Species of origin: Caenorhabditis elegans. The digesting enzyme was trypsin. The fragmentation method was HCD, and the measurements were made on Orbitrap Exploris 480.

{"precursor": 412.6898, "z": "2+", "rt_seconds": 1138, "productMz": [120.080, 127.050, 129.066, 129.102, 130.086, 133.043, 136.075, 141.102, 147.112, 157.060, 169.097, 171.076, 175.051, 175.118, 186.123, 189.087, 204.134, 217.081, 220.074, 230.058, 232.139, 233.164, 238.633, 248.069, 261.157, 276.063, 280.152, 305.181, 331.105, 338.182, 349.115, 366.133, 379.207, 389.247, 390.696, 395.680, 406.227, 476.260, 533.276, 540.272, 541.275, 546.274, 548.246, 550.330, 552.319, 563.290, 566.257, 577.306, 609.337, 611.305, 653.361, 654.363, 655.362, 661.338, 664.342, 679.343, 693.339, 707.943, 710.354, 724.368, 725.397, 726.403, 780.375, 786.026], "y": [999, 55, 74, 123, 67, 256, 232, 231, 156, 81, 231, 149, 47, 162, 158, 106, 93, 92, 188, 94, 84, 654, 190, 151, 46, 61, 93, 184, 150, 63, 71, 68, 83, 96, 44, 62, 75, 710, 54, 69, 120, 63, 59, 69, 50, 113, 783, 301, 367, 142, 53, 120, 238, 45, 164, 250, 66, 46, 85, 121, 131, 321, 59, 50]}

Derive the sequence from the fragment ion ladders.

Precursor at m/z 412.6898 and 2+, hence neutral mass 823.365 Da.

The y series is read from the C-terminus and starts from water plus a proton (19.018):
y1 175.118: +156.100 = R
y2 232.139: +57.021 = G
y3 379.207: +147.068 = F
y4 476.260: +97.053 = P
y5 577.306: +101.046 = T
y6 664.342: +87.036 = S
Last y ion to whole peptide (MH+): 160.03 = C(+57.02)

b series from the N-terminal end, starting value H+ (1.007):
b2 248.069: +247.062 = a gap that could be C(+57.02) + S
b3 349.115: +101.046 = T

The matched peptide is C[Carbamidomethyl]STPFGR, calculated mass 823.365 Da.

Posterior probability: 0.99
Labelled peaks: F immonium (120.08), y4 (476.26), y5 (577.31), a1 (133.04), y4^2 (238.63), a2 (220.07), y6 (664.34), y1 (175.12), b2 (248.07), b3-18 (331.11), b2-18 (230.06), y5-18^2 (280.15), y2 (232.14), y3 (379.21), b3 (349.12)